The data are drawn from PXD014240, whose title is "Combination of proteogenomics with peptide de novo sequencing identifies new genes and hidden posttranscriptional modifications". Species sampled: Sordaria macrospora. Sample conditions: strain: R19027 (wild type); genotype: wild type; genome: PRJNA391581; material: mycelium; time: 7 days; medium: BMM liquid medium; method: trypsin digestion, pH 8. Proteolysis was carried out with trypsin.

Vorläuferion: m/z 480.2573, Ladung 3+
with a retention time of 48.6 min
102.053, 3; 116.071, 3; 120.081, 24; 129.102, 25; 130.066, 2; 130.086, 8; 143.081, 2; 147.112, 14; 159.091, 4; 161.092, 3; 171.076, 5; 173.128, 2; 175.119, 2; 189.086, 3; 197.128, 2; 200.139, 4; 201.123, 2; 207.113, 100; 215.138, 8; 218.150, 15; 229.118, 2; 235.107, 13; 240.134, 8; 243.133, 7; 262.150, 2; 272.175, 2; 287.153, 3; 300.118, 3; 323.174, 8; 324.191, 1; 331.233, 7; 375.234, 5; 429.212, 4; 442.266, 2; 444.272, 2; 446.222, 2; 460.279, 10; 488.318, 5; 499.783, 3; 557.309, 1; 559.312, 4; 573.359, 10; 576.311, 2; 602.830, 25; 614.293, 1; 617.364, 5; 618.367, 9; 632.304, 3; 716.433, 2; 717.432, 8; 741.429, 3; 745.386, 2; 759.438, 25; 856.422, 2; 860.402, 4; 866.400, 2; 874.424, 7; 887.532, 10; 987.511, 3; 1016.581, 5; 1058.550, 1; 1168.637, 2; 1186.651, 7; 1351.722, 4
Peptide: SFSTEKWIEIAK 99%
Modifications: none
Formula: C67H103N15O20
Monoisotopic mass: 1437.7504 Da
Mass error: -0.2 ppm
Matched intensity: 74%
Cleavages seen: 11 of 11
From protein: Citrate synthase (SMACR_02401, A0A8S8ZFM5)
Protein positions: 456-467
Species: Sordaria macrospora
Precursor neutral mass: 1437.750 Da
Residues the ladder does not order: none
Peak identities:
* 102.053 = imm E
* 120.081 = imm F
* 129.102 = y1-H2O
* 130.086 = y1-NH3
* 147.112 = y1
* 159.091 = imm W
* 161.092 = internal ST-CO
* 171.076 = internal ST-H2O
* 189.086 = internal ST
* 200.139 = y2-H2O
* 201.123 = y2-NH3
* 207.113 = a2
* 218.150 = y2
* 235.107 = b2
* 331.233 = y3
* 429.212 = internal WIE
* 442.266 = y4-H2O
* 444.272 = y7^2
* 446.222 = internal STEK
* 460.279 = y4
* 499.783 = y8-H2O^2
* 557.309 = internal EKWI
* 559.312 = y9^2
* 573.359 = y5
* 602.830 = y10^2
* 741.429 = y6-H2O
* 759.438 = y6
* 866.400 = b7
* 887.532 = y7
* 1016.581 = y8
* 1186.651 = y10-H2O
* 1351.722 = y11
Apparently also in the isolation window: ELVEILSR (2+), giving y1 175.119, b2 243.133, y2 262.150, y3 375.234, y4 488.318, y5 617.364, y6 716.433